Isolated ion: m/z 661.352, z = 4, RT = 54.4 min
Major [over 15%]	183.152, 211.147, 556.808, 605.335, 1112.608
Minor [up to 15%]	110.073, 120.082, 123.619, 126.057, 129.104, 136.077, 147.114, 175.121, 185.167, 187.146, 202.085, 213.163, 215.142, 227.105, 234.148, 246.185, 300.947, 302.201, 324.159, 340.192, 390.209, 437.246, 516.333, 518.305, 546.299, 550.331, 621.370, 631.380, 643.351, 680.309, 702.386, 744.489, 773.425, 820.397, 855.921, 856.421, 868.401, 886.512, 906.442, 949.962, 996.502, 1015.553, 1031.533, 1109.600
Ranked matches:
- LKEFLLSTAEDNHIPYQYFVSK - 90%
Modified residues: none
Calculated monoisotopic mass: 2641.3428 Da
Neutral mass: 2641.379 Da
Residues the ladder does not order: L1-F4, E10-I14, P15-Q17, Y18-V20
Labelled peaks:
m/z 1031.533: y8
m/z 129.104: y1-H2O
m/z 631.380: b5
m/z 120.082: F immonium
m/z 234.148: y2
m/z 136.077: Y immonium
m/z 856.421: y14 2+ isotope
m/z 147.114: y1
m/z 110.073: H immonium
m/z 643.351: y5
m/z 949.962: y16 2+
m/z 855.921: y14 2+
m/z 820.397: y13 2+
m/z 518.305: b4
m/z 906.442: y15 2+
Probable second peptide in the scan: LPPELAADIIDR (2+), giving y1 175.121, b2 211.147, b4 437.246, b5 550.331, b6 621.370, y6 702.386, y7 773.425, y8 886.512, y9 1015.553, y10 1112.608

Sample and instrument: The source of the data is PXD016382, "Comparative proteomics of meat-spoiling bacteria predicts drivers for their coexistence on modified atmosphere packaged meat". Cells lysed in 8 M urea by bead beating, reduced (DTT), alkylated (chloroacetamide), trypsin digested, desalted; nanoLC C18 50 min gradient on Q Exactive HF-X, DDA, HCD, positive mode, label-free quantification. Experimental condition: material: bacterial cells; medium: meat simulation medium; time: exponential growth phase. For digestion, trypsin was used. Instrument used: Q Exactive HF-X. Fragmentation used: HCD.